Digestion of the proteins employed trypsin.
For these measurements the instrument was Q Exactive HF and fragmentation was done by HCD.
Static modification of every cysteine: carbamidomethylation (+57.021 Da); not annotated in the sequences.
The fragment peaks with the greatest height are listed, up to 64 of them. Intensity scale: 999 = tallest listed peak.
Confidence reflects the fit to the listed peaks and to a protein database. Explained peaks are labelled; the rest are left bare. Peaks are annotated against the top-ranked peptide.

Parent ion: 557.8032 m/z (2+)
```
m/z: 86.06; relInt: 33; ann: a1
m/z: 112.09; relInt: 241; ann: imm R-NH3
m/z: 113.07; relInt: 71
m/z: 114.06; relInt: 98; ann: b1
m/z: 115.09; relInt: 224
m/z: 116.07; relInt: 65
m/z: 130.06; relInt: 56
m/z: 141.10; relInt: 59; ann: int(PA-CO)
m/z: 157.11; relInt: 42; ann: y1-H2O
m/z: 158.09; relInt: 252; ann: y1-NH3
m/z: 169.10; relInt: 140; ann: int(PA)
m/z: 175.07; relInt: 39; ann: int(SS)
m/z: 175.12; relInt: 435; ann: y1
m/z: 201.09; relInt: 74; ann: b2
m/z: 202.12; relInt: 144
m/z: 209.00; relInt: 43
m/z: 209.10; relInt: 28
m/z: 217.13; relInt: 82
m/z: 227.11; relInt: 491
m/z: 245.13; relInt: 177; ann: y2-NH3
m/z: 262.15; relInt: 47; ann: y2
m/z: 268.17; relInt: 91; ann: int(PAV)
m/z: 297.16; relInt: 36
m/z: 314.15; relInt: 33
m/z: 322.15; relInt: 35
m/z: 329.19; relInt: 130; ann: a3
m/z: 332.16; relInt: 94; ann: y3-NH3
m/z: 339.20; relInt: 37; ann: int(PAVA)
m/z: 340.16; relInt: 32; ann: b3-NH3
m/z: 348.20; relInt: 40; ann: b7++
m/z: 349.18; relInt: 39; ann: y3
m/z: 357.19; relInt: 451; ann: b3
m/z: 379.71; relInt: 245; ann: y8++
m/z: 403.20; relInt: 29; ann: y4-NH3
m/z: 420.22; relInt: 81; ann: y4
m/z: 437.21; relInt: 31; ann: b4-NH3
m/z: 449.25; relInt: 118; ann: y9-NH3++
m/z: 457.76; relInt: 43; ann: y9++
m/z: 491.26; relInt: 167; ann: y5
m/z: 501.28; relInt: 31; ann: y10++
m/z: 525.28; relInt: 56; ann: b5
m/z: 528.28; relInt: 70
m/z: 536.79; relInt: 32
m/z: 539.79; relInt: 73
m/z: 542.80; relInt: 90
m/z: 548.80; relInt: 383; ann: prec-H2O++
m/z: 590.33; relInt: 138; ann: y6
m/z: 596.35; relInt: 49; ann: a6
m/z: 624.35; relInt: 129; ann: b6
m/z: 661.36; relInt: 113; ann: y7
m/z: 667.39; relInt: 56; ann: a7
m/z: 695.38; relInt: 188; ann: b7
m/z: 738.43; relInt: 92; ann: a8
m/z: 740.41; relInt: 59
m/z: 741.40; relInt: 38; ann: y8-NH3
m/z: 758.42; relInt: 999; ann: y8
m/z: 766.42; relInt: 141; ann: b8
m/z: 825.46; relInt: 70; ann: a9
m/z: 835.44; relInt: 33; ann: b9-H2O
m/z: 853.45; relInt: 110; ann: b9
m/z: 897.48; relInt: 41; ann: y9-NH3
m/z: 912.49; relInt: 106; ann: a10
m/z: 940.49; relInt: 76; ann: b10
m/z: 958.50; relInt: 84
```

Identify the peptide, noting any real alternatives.
1. [Acetyl]-ASRPAVAASSR (prob. 99%)